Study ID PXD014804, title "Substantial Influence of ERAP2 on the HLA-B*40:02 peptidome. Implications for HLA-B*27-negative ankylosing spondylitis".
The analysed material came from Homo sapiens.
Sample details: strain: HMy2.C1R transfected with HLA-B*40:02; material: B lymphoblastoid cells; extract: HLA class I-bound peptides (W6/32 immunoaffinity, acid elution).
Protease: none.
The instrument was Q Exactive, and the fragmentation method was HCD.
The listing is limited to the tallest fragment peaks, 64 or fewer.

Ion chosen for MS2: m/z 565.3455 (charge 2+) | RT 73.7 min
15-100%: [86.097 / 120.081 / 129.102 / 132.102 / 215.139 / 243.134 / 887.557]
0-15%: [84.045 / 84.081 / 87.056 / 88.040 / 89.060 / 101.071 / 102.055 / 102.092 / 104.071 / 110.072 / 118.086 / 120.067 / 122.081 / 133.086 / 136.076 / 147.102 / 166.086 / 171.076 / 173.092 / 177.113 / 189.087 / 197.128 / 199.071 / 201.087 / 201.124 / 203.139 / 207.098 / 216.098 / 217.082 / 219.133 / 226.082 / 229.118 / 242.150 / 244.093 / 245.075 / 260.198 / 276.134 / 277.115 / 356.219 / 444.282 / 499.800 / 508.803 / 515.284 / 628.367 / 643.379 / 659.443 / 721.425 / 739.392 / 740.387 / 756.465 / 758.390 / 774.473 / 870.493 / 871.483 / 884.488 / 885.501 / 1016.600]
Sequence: IELDGKTIKL
Estimated confidence: 99%
Modifications: none; Molecular formula: C51H92N12O16; Theoretical neutral mass: 1128.6754 Da; Bond coverage: 6 of 9; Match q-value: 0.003; Order not shown by the fragments: G5-I8
What each peak is:
- 132.102: y1
- 260.198: y2
- 659.443: y6
- 774.473: y7
- 887.557: y8
- 444.282: y8 2+
- 1016.600: y9
- 508.803: y9 2+
- 243.134: b2
- 356.219: b3
- 870.493: b8
- 499.800: b9 2+
- 756.465: y7-H2O
- 740.387: b7-NH3
- 215.139: a2
- 201.124: LD-CO internal
- 229.118: LD internal
- 84.045: Imm-E-H2O
- 84.081: Imm-K-NH3
- 86.097: Imm-L/I
- 88.040: Imm-D
- 102.055: Imm-E